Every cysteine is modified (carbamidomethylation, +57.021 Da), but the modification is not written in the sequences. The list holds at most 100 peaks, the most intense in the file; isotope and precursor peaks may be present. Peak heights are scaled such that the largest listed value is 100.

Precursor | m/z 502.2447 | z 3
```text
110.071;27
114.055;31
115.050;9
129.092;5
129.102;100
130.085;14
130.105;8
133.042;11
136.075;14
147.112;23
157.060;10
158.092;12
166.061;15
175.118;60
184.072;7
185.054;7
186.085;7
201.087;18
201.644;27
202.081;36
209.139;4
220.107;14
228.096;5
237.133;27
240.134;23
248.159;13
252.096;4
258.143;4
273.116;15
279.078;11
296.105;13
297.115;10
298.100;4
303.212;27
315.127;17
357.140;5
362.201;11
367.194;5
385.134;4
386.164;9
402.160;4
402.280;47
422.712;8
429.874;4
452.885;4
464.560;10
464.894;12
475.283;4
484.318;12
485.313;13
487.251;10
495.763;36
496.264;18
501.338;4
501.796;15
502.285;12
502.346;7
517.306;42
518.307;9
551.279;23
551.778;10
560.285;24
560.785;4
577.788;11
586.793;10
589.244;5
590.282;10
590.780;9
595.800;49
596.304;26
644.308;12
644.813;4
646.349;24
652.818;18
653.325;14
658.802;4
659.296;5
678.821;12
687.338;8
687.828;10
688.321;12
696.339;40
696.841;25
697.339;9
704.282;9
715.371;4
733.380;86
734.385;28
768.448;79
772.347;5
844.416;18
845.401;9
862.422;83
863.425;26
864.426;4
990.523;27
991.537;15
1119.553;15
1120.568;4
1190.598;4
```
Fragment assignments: 175.118 is y(1) +R, 303.212 is y(2) +K, 402.280 is y(3) +V, 201.644 is y(3)²⁺, 517.306 is y(4) +D, 646.349 is y(5) +E, 733.380 is y(6) +S, 367.194 is y(6)²⁺, 862.422 is y(7) +E, 990.523 is y(8) +K, 495.763 is y(8)²⁺, 1119.553 is y(9) +E, 560.285 is y(9)²⁺, 1190.598 is y(10) +A, 595.800 is y(10)²⁺, 652.818 is y(11)²⁺ +N, 696.339 is y(12)²⁺ +S, 464.560 is y(12)³⁺, 114.055 is b(1) +[+42.0106]-A, 201.087 is b(2) +S, 315.127 is b(3) +N, 386.164 is b(4) +A, 772.347 is b(7) +EKE, 158.092 is y(1)-NH3, 715.371 is y(6)-H2O, 844.416 is y(7)-H2O, 845.401 is y(7)-NH3, 422.712 is y(7)-H2O²⁺, 487.251 is y(8)-NH3²⁺, 551.279 is y(9)-H2O²⁺, 586.793 is y(10)-H2O²⁺, 644.308 is y(11)-NH3²⁺, 687.338 is y(12)-H2O²⁺, 687.828 is y(12)-NH3²⁺, 297.115 is b(3)-H2O, 298.100 is b(3)-NH3, 184.072 is internal SN-H2O, 186.085 is internal NA, 202.081 is internal SN, 240.134 is internal EK-H2O, 258.143 is internal EK, 273.116 is internal SNA, 402.160 is internal SNAE, 464.894 is y(12)³⁺ M+1, 496.264 is y(8)²⁺ M+1, 518.307 is y(4) M+1, 551.778 is y(9)-H2O²⁺ M+1, 560.785 is y(9)²⁺ M+1, 596.304 is y(10)²⁺ M+1, 644.813 is y(11)-NH3²⁺ M+1, 653.325 is y(11)²⁺ M+1, 696.841 is y(12)²⁺ M+1, 697.339 is y(12)²⁺ M+2, 734.385 is y(6) M+1, 863.425 is y(7) M+1, 864.426 is y(7) M+2
Match: [+42.0106]-ASNAEKESEDVKR, 0.99
Mods: acetylation on the N-terminus; Elemental formula: C60H101N19O26; Theoretical neutral mass: 1503.7165 Da; Bonds covered: 12 of 12; Protein: Tryptophan--tRNA ligase, cytoplasmic (MEDL_639, A0A8S3PQD7); Protein positions: 2-14

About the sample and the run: The sample is from Mytilus edulis. Sample conditions: material: digestive gland mitochondria; extract: phosphoprotein enrichment; treatment: normoxic control. The proteins were cleaved with trypsin. The mass spectrometer used for acquisition was Q Exactive.